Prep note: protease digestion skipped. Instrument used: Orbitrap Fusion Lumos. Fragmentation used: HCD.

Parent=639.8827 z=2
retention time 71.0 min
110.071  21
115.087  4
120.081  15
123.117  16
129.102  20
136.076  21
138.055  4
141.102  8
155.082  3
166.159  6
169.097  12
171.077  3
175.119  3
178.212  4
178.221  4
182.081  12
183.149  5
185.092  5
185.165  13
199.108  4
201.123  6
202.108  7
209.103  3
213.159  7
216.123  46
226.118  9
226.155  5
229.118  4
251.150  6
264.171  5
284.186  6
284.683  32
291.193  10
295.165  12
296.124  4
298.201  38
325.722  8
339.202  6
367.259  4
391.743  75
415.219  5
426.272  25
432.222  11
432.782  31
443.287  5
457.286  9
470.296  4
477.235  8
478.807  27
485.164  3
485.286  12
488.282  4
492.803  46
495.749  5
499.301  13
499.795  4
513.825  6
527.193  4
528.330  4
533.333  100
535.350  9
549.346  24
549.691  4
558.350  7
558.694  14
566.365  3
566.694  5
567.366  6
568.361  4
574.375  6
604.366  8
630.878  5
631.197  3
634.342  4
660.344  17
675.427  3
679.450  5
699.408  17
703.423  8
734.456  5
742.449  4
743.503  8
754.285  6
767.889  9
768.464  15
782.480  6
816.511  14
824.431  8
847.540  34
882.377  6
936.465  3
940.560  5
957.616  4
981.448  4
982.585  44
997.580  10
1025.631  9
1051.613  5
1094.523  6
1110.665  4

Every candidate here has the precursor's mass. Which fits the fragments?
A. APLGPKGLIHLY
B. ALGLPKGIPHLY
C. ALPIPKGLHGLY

Result: A, APLGPKGLIHLY. Compare the matched b and y ions: 13 for A, 7 for B and 7 for C.

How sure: 0.99
Explained peaks: immonium H at 110.071, immonium Y at 136.076, a2 at 141.102, b2 at 169.097, y1 at 182.081, b3-H2O at 264.171, y2 at 295.165, b4 at 339.202, y3 at 432.222, b10++ at 492.803, b11++ at 549.346, y11++ at 604.366, prec-H2O++ at 630.878, b8 at 734.456, b9 at 847.540, y8 at 940.560, y9 at 997.580, y10 at 1110.665